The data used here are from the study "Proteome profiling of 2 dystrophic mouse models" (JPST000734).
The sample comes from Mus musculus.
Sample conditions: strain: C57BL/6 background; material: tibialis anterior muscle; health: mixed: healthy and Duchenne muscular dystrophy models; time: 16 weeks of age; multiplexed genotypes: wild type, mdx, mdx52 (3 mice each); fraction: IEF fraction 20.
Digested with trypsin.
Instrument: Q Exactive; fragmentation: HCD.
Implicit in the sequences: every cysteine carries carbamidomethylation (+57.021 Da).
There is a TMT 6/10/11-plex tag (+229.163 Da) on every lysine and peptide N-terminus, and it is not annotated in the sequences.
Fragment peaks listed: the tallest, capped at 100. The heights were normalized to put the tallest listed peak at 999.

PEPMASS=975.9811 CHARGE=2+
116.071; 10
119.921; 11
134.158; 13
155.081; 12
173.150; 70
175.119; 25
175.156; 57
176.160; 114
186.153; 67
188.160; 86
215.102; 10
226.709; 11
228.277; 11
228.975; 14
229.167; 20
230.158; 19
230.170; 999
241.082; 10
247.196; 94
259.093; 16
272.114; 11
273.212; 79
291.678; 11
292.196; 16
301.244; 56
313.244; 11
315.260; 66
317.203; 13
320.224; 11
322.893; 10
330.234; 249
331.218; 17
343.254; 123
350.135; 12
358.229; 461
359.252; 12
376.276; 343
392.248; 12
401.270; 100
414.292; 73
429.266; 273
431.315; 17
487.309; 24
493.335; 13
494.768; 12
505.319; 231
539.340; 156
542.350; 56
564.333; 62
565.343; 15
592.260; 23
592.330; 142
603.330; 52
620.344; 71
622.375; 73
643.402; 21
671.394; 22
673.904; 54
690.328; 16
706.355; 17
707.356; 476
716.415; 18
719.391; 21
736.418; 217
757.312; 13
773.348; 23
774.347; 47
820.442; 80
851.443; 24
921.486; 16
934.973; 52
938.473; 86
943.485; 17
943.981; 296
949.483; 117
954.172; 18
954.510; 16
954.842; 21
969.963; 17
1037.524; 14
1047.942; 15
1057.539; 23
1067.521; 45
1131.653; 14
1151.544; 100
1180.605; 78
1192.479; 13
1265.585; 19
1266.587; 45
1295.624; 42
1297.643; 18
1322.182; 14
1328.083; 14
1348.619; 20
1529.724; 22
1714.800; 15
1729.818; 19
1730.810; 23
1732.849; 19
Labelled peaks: 230.170 (intact tag), 330.234 (a1), 350.135 (internal-AYD), 358.229 (b1), 359.252 (y1-NH3), 376.276 (y1), 401.270 (a2), 429.266 (b2), 539.340 (y2), 564.333 (a3), 592.330 (b3), 622.375 (y3-CH4SO), 690.328 (b4-NH3), 707.356 (b4), 736.418 (y4-CH4SO), 820.442 (b5), 851.443 (y5-CH4SO), 921.486 (a6), 938.473 (y6-CH4SO), 943.981 (p-CH4SO(2+)), 949.483 (b6), 1067.521 (y7-CH4SO), 1151.544 (b8), 1180.605 (y8-CH4SO), 1265.585 (b9), 1295.624 (y9-CH4SO), 1348.619 (b10-CH4SO), 1529.724 (y11-CH4SO)
Peptide call: QAYDLQ[Deamidated]SDNM[Oxidation]YK
Estimated probability: 99%
Modified residues: deamidation on Q6 and oxidation on M10 | Error: +1.5 ppm | Matched intensity: 66% | Backbone bonds with an ion: 10 of 11 | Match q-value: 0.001 | Protein: Nebulin (Neb, A0A571BF58) | Protein positions: 2883-2894 | Residues whose order the peaks leave open: S7-D8